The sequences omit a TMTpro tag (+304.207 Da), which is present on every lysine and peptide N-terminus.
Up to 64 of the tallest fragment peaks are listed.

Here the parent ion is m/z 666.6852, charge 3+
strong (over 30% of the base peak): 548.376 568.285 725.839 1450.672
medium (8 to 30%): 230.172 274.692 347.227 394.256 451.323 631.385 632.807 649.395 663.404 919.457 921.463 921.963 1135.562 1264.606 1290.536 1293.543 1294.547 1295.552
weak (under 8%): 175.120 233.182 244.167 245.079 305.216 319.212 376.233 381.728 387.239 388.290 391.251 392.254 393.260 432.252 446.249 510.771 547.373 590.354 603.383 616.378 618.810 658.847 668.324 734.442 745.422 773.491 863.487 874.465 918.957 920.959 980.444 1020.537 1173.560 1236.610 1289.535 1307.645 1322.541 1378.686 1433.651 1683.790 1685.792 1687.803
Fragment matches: 451.323 [y(1)], 548.376 [y(2)], 274.692 [y(2)²⁺], 663.404 [y(3)], 734.442 [y(4)], 863.487 [y(5)], 1236.610 [y(8)], 618.810 [y(8)²⁺], 381.728 [b(4)²⁺], 446.249 [b(5)²⁺], 1020.537 [b(6)], 510.771 [b(6)²⁺], 1135.562 [b(7)], 568.285 [b(7)²⁺], 1264.606 [b(8)], 632.807 [b(8)²⁺], 668.324 [b(9)²⁺], 1450.672 [b(10)], 725.839 [b(10)²⁺], 616.378 [b(3)-NH3], 745.422 [b(4)-NH3], 874.465 [b(5)-NH3], 1433.651 [b(10)-NH3], 245.079 [internal ED], 305.216 [intact tag]
Interpretation: RTAEEEDEADPK
Assignment confidence: near certain, 99%
Other contenders: none close
Elemental formula: C71[13C]14H138N18[15N]4O32
Mass error: +7.0 ppm
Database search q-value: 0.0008
Precursor neutral mass: 1997.034 Da
Order not fixed by the main ion series: R1-E4

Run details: Source organism: Mus musculus. Experimental condition: run type: fraction series; material: hippocampus; fraction: 11. Digestion protease: trypsin. The spectra come from Orbitrap Exploris 480, and fragmentation was by HCD.